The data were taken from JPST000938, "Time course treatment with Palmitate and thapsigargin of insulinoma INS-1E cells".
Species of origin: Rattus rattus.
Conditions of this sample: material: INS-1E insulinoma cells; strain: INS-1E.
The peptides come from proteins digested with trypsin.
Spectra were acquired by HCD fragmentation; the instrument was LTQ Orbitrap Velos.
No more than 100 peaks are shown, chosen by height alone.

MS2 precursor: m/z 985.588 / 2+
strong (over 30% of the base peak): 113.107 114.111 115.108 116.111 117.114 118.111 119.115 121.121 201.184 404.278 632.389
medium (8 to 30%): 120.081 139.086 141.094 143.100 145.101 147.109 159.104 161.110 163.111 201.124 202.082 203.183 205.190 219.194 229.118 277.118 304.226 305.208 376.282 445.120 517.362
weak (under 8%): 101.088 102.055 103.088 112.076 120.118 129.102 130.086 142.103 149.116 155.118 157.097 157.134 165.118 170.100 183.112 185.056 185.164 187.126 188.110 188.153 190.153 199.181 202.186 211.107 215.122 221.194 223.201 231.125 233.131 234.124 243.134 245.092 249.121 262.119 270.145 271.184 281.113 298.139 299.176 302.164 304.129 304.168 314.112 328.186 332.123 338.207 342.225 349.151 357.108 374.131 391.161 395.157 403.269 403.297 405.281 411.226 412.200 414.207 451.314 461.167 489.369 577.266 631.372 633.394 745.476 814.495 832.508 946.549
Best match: [+304.2054]-VLDLSNFEILAK[+304.2054] - near certain, 99%
Mods: an iTRAQ 8-plex tag on the N-terminus and an iTRAQ 8-plex tag on K12 | Formula: C77[13C]14H152N20[15N]2O25 | Calculated mass: 1969.1709 Da | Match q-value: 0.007 | Source protein: Dual E2 ubiquitin-conjugating enzyme/E3 ubiquitin-protein ligase BIRC6 (Birc6, A0A0G2JZ53) | Protein positions: 974-985
Ions assigned:
Imm-E: 102.06
reporter ion: 113.11
reporter ion: 114.11
reporter ion: 115.11
reporter ion: 116.11
reporter ion: 117.11
reporter ion: 118.11
reporter ion: 119.12
reporter ion: 120.12
reporter ion: 121.12
tag ion: 305.21
int(SNF): 349.15
a1: 376.28
int(NFE): 391.16
b1: 404.28
b1 13C: 405.28
y1: 451.31
a2: 489.37
b2: 517.36
b3: 632.39
b3 13C: 633.39
b4: 745.48
b5-H2O: 814.50
b5: 832.51
b6: 946.55